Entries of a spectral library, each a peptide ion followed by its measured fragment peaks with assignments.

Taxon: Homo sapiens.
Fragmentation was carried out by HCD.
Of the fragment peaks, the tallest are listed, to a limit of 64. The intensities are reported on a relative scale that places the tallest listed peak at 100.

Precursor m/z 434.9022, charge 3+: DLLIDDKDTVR
[128.082, 2]
[129.102, 3]
[141.102, 3]
[156.102, 1]
[173.129, 1]
[175.119, 4] "y1"
[183.113, 4]
[199.181, 17] "int. LL-28"
[201.124, 83] "a2"
[210.951, 4]
[227.175, 7] "int. LL"
[229.119, 27] "b2"
[274.188, 2] "y2"
[296.198, 3]
[309.683, 3] "y5(2+)"
[322.917, 2]
[329.193, 6]
[342.203, 7] "b3"
[358.192, 2] "y6-18(2+)"
[358.864, 1] "y9(3+)"
[367.196, 14] "y6(2+)"
[375.236, 7] "y3"
[399.885, 1]
[423.224, 2]
[423.558, 2]
[424.710, 23] "y7(2+)"
[457.226, 2]
[472.246, 2]
[480.244, 4]
[481.252, 51] "y8(2+)"
[490.261, 9] "y4"
[528.786, 1] "y9-18(2+)"
[536.785, 7]
[537.794, 100] "y9(2+)"
[594.333, 1] "y10(2+)"
[618.355, 6] "y5"
[700.351, 1]
[733.384, 6] "y6"
[830.405, 2] "y7-18"
[848.414, 23] "y7"
[961.495, 1] "y8"
Reliability: secure, 99%

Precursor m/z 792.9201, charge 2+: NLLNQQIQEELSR
[101.071, 17] "Q immonium"
[102.055, 9] "E immonium"
[110.072, 19]
[115.087, 9]
[120.081, 45]
[129.102, 51]
[136.076, 15]
[141.102, 14]
[155.118, 11]
[157.097, 7]
[158.092, 7] "y1-17"
[159.092, 7]
[167.082, 6]
[169.097, 11]
[173.129, 6]
[175.119, 23] "y1"
[183.113, 26]
[185.092, 7]
[197.129, 7]
[200.139, 100] "a2"
[201.087, 6]
[209.104, 7]
[213.087, 7]
[226.082, 7]
[226.118, 7]
[228.100, 8]
[228.134, 56] "b2"
[240.135, 15]
[243.109, 11] "int. NQ"
[258.108, 7] "int. QE"
[262.151, 15] "y2"
[282.180, 8]
[323.208, 9] "b3-18"
[327.167, 6]
[339.164, 7]
[341.218, 28] "b3"
[356.193, 6] "int. LNQ"
[375.237, 11] "y3"
[391.205, 7]
[504.279, 19] "y4"
[553.274, 7]
[602.266, 6]
[620.341, 10]
[624.312, 11]
[633.321, 18] "y5"
[735.356, 10]
[743.372, 9] "y6-18"
[744.352, 9] "y6-17"
[761.378, 42] "y6"
[864.414, 6]
[865.438, 6]
[874.462, 38] "y7"
[951.439, 17]
[962.500, 10]
[985.502, 12] "y8-17"
[1002.524, 22] "y8"
[1113.546, 11] "y9-17"
[1130.588, 16] "y9"
[1131.575, 9]
[1227.586, 6] "y10-17"
[1228.592, 6] "y10-17+i"
[1244.622, 36] "y10"
[1357.705, 14] "y11"
[1358.684, 7]
Reliability: secure, 99%

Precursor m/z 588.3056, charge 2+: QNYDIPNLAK
[100.112, 13]
[101.071, 22] "a1"
[110.071, 17]
[115.087, 9]
[120.081, 25]
[129.102, 31] "y1-18"
[130.086, 19] "y1-17"
[136.075, 90] "Y immonium"
[147.113, 30] "y1"
[157.133, 15] "int. LA-28"
[175.119, 16]
[181.060, 12]
[185.128, 12] "int. LA"
[198.086, 16]
[199.180, 16]
[200.139, 7] "y2-18"
[201.123, 10] "y2-17"
[207.113, 15]
[209.055, 6]
[209.139, 10]
[212.102, 33] "int. PN"
[218.150, 20] "y2"
[225.098, 19] "b2-18"
[226.082, 17] "b2-17"
[226.118, 18]
[227.174, 12]
[228.133, 8] "int. NL"
[232.140, 4]
[237.135, 11]
[242.149, 8]
[243.109, 13] "b2"
[279.097, 15] "int. YD"
[325.186, 37] "int. IPN"
[331.233, 11] "y3"
[344.123, 13]
[361.151, 13]
[368.228, 4]
[385.257, 8]
[388.231, 7]
[389.143, 16] "b3-17"
[396.224, 18] "int. PNLA"
[436.757, 4]
[437.258, 6]
[441.138, 13]
[445.274, 8] "y4"
[458.166, 7]
[487.148, 7]
[503.186, 19] "b4-18"
[504.179, 18]
[525.303, 11] "y5-17"
[542.329, 100] "y5"
[579.297, 12] "prec-18(2+)"
[616.273, 19] "b5-18"
[655.414, 21] "y6"
[678.401, 8]
[770.436, 17] "y7"
[775.451, 4]
[827.366, 18] "b7-18"
[836.350, 12]
[872.507, 12]
[933.492, 10]
[940.532, 8]
[941.417, 6]
[949.443, 15]
Reliability: secure, 99%